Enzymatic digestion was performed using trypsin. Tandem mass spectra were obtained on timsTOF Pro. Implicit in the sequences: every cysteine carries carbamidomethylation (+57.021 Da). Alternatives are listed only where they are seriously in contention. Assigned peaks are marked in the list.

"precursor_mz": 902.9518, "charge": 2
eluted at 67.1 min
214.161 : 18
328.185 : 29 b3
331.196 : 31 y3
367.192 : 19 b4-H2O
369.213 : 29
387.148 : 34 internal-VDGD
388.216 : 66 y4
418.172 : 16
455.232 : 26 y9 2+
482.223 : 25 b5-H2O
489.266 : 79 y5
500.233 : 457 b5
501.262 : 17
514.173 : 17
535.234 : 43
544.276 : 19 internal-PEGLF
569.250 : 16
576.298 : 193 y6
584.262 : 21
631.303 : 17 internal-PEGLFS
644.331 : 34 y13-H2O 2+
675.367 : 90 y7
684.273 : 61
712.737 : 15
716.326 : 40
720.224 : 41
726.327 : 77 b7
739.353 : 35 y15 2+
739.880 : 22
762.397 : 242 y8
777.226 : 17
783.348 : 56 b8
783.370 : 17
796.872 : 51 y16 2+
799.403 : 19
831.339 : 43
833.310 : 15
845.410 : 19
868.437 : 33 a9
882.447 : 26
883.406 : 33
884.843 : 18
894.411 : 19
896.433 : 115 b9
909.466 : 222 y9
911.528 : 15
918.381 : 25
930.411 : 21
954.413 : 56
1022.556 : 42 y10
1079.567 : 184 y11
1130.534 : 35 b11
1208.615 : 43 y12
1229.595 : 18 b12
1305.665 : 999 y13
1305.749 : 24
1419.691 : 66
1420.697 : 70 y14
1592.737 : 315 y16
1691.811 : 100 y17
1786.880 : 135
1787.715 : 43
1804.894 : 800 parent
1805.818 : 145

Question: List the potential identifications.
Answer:
1) IVDGDPEGLFSVSTGPSK	very high

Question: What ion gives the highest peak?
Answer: The signal at m/z 1305.665 is annotated y13: the last 13 residues (PEGLFSVSTGPSK), charge 1+.

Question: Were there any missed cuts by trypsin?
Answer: None.

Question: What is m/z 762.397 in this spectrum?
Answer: It is y8 at m/z 762.397: the last 8 residues (SVSTGPSK), charge 1+.

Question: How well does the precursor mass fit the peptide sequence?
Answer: Error 0.0 ppm vs. calculated m/z 902.9518.